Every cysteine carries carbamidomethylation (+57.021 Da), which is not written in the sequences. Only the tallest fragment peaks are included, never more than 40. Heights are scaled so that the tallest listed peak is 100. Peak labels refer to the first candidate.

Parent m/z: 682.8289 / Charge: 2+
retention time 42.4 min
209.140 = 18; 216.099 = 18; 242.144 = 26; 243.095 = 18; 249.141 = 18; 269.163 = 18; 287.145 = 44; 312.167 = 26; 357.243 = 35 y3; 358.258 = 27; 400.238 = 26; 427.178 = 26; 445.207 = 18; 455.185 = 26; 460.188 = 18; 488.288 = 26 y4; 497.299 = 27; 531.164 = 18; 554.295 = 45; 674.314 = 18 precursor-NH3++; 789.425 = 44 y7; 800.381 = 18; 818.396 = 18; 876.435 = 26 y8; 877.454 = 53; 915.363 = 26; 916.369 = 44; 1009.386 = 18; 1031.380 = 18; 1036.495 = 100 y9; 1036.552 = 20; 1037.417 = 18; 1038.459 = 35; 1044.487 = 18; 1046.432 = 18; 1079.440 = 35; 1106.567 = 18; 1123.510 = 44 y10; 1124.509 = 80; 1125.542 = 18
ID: AGLSCSTEAMPIK
Certainty: 99%
Other contenders: -
Backbone bonds with an ion: 6 of 12; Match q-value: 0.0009; From protein: Eukaryotic translation initiation factor 2 subunit 1 (LOC100135953, A0A8C7VYT8); Protein positions: 348-360; Neutral mass: 1363.643 Da; Order taken from the database: A1-L3, T7-A9, P11-K13

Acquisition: The sample under study is from Oncorhynchus mykiss. Sample conditions: material: posterior intestinal mucosa; treatment: mock exposure (sterile tryptic soya broth); time: 3 days post exposure; extract: FASP tryptic digest. Proteolysis: trypsin. Recorded on TripleTOF 5600.